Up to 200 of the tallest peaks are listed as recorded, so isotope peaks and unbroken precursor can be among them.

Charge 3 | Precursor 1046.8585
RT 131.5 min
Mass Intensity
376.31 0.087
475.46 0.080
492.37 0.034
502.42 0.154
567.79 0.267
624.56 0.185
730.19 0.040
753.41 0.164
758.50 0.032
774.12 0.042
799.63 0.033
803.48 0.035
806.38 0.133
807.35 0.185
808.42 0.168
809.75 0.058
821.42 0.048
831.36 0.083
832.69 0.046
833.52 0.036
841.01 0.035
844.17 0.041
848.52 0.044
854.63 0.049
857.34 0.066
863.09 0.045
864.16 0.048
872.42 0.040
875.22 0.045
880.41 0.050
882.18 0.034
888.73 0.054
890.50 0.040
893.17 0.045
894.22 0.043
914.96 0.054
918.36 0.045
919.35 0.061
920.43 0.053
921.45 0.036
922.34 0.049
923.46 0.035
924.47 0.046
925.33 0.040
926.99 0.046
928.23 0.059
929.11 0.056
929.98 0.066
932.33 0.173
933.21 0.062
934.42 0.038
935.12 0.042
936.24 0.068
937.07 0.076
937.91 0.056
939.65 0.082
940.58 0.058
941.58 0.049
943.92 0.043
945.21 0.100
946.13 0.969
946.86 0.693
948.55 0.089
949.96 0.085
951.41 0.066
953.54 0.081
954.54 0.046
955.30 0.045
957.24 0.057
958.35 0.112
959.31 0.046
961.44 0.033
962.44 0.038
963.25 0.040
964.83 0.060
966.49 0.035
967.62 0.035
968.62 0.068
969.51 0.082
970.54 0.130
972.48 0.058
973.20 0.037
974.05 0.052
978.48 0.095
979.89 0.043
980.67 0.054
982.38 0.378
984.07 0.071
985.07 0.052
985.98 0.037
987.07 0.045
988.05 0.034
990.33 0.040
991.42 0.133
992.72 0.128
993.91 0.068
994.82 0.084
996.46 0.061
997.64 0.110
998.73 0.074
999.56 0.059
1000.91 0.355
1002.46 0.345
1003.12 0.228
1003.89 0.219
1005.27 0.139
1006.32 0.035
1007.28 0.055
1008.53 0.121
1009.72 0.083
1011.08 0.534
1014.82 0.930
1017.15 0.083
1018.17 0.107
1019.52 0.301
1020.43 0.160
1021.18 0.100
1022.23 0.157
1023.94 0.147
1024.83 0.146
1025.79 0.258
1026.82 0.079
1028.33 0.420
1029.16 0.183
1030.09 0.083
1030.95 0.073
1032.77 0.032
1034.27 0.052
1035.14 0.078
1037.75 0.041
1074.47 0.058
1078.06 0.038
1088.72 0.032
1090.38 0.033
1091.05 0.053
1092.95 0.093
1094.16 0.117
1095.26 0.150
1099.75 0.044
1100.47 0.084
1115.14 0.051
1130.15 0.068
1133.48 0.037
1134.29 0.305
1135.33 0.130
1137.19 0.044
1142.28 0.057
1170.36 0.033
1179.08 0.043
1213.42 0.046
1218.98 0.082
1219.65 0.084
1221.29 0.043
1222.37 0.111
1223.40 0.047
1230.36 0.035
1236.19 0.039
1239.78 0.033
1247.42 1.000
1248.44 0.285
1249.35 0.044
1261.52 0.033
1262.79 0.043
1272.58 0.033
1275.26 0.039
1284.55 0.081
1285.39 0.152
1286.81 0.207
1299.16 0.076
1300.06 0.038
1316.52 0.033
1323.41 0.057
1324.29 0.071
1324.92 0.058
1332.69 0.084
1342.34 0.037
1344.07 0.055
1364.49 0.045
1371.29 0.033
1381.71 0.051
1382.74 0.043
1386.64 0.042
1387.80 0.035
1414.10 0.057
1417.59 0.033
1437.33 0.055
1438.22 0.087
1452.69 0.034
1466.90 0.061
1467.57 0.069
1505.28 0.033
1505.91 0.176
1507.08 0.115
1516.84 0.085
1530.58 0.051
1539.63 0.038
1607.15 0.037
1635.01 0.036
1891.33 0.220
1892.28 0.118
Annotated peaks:
* 376.31 = y1 +K[TMT6plex]
* 1222.37 = y9
* 753.41 = y12²⁺ +PSV
* 946.13 = y16²⁺
* 1003.12 = y17²⁺ +I
* 1095.26 = y19²⁺ +AI
* 1134.29 = b10
* 567.79 = b10²⁺
* 1247.42 = b11 +I
* 1332.69 = b25²⁺
* 932.33 = b8-H2O
* 933.21 = b8-H2O isotope
* 1135.33 = b10 isotope
* 1223.40 = y9 isotope
* 1248.44 = b11 isotope
Likeliest peptide: [TMT6plex]-DSGSDTASAIIPSTTPSVDSDDESVVK[TMT6plex]
Confidence in the match: 90%
Other contenders: none
Modified residues: a TMT 6/10/11-plex tag on the N-terminus and a TMT 6/10/11-plex tag on K27
Calculated mass: 3137.5505 Da
Precursor mass error: +1.0 ppm
Matched intensity: 20%
Bonds covered: 7 of 26
From protein: Rab11 family-interacting protein 1 (RAB11FIP1, Q6WKZ4)
Location: 183-209
Species: Homo sapiens
Precursor neutral mass: 3137.554 Da

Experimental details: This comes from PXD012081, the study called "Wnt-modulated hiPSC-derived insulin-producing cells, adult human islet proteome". Source species: Homo sapiens. Protein digestion was performed with trypsin. The peptide ions were fragmented by CID; the mass spectrometer was Orbitrap Fusion. Expect fragment mass errors of up to 0.5 m/z.